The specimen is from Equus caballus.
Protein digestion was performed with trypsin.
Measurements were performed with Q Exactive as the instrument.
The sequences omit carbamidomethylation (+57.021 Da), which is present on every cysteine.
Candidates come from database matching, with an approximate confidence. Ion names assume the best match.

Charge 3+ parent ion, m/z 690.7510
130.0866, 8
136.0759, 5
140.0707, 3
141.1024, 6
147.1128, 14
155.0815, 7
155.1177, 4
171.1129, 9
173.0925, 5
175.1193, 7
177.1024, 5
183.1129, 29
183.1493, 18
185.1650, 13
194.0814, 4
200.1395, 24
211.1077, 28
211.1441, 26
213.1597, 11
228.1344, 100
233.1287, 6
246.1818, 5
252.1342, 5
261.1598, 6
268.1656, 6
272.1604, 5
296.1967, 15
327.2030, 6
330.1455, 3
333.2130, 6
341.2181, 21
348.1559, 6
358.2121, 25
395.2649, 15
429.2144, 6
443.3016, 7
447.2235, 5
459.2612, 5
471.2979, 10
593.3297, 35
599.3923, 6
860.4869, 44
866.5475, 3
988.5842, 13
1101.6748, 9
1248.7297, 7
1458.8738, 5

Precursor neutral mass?
From (m/z − 1.00728) × 3 we get 2069.231 Da.

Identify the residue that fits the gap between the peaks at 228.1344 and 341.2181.
The spacing comes out at 113.0837. That corresponds to leucine or isoleucine (L/I), residue mass 113.0841.

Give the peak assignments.
y1 +K (147.11) | y2 +V (246.18) | y3 +S (333.21) | y5 +PY (593.33) | y8 +PGI (860.49) | y9 +K (988.58) | y10 +L (1101.67) | y11 +F (1248.73) | y13 +PL (1458.87) | b2 +LN (228.13) | b3 +L (341.22) | y1-NH3 (130.09) | b2-NH3 (211.11) | a2 (200.14) | int. PG (155.08) | int. VA (171.11) | int. AT (173.09) | int. PL-CO (183.15) | int. LV-CO (185.17) | int. PL (211.14) | int. LV (213.16) | int. LF (261.16) | int. PGI (268.17) | int. VAT (272.16) | int. NLV (327.20) | int. PYS-H2O (330.15) | int. PYS (348.16) | int. PLF (358.21) | int. PYSV (447.22) | int. TPLF (459.26) | int. PLFL (471.30) | int. PLFLK (599.39) | imm(Y) (136.08)

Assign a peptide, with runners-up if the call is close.
LNLVATPLFLKPGIPYSVK (high, 99%)

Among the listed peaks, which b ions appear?
b2 and b3.